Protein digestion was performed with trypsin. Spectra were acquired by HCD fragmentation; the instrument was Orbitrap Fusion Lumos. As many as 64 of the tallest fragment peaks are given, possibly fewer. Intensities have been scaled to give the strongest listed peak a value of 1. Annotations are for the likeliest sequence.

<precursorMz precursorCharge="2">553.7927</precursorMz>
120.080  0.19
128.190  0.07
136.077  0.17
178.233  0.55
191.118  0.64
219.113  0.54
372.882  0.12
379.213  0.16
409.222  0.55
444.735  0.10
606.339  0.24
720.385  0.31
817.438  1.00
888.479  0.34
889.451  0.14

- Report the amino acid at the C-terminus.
  It is arginine (R).

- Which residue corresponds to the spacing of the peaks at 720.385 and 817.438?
  Difference 97.053, in line with proline (P) (residue mass 97.053).

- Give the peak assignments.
  y3 +FGR 379.213, y5 +NL 606.339, y6 +N 720.385, y7 +P 817.438, y7++ 409.222, y8 +A 888.479, y8++ 444.735, b2 +AF 219.113, a2 191.118, F immonium 120.080

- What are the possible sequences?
    AFAPNNLFGR, 99%

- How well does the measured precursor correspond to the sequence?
  Compared with the calculated m/z (553.7907), the error amounts to +3.6 ppm.

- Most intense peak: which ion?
  The ion y7 accounts for m/z 817.438: the last 7 residues (PNNLFGR), charge 1+.

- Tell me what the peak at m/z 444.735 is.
  m/z 444.735 is assigned as y8++, that is, the last 8 residues (APNNLFGR), charge 2+.